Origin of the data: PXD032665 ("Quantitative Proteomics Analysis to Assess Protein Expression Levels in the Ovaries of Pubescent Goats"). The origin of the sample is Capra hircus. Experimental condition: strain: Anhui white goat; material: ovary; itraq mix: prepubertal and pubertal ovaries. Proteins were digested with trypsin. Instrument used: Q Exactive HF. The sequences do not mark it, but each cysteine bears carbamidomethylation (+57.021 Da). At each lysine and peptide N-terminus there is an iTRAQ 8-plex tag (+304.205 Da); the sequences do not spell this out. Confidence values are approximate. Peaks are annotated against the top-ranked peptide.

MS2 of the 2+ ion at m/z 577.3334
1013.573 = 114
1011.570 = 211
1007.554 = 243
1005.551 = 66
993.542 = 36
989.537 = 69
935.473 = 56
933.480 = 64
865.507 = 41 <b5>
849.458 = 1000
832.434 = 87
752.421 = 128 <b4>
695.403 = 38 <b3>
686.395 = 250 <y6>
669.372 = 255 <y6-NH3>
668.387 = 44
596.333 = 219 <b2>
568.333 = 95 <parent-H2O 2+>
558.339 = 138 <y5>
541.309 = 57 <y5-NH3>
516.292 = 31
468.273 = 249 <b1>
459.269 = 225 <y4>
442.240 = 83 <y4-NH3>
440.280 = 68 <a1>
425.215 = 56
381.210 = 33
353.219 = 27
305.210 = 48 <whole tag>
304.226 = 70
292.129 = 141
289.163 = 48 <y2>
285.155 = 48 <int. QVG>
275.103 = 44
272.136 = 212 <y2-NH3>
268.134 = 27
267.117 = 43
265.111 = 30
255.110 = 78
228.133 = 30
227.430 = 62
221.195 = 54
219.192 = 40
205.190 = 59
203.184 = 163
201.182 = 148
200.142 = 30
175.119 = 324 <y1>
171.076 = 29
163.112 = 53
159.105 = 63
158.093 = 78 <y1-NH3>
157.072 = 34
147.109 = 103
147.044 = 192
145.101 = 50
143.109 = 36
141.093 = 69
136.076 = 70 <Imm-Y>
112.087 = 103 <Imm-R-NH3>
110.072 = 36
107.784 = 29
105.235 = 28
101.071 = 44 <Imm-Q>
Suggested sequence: YQVGLNR
How sure: almost certain, 99%
Modified residues: only the fixed ones | Formula: C44[13C]7H84N15[15N]O14 | Precursor error: -3.1 ppm | Matched intensity: 42% | Backbone bonds with an ion: 6 of 6 | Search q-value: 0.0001 | From protein: Acyl-coenzyme A thioesterase 8 (ACOT8, A0A452F0M3) | Location: 168-174 | Species: Capra hircus | Neutral mass: 1152.652 Da | Order taken from the database: none